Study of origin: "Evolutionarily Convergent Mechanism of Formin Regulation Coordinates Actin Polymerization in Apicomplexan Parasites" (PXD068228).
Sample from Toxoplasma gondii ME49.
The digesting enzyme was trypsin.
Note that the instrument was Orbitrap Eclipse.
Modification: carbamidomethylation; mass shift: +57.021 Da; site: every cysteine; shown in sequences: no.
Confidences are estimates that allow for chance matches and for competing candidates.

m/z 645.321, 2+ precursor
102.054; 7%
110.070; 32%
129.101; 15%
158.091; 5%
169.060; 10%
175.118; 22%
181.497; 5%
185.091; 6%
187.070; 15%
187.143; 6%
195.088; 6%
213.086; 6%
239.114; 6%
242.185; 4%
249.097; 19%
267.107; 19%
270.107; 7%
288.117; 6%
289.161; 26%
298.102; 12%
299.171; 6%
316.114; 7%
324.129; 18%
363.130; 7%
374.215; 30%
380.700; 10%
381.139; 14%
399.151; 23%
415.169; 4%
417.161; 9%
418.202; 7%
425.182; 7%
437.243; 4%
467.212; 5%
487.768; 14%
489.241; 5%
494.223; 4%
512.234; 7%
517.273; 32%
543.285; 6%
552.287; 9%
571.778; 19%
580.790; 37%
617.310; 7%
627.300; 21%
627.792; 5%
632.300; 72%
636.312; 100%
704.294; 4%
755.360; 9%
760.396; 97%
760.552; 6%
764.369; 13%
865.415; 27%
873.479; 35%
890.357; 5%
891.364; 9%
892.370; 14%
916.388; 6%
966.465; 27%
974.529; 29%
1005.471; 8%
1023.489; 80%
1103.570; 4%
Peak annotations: 175.12 (y1 +R); 289.16 (y2 +N); 418.20 (y3 +E); 517.27 (y4 +V); 632.30 (y5 +D); 760.40 (y6 +K); 380.70 (y6²⁺); 873.48 (y7 +L); 437.24 (y7²⁺); 974.53 (y8 +T); 487.77 (y8²⁺); 1103.57 (y9 +E); 552.29 (y9²⁺); 187.07 (b2 +EG); 316.11 (b3 +E); 417.16 (b4 +T); 158.09 (y1-NH3); 543.29 (y9-H2O²⁺); 169.06 (b2-H2O); 298.10 (b3-H2O); 399.15 (b4-H2O); 512.23 (b5-H2O); 755.36 (b7-H2O); 102.05 (a1); 288.12 (a3); 636.31 (precursor-H2O²⁺); 242.19 (LK internal)
Candidates: {"EGETLKDVENR": "99%"}
Molecular formula: C52H88N16O22; Monoisotopic mass: 1288.6259 Da; Cleavages seen: 9 of 10; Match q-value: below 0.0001; From protein: Eukaryotic translation initiation factor 3 subunit G (TGME49_294670, A0A125YLN3); Position in protein: 179-189; Species: Toxoplasma gondii; Neutral mass: 1288.627 Da; Order taken from the database: E1-G2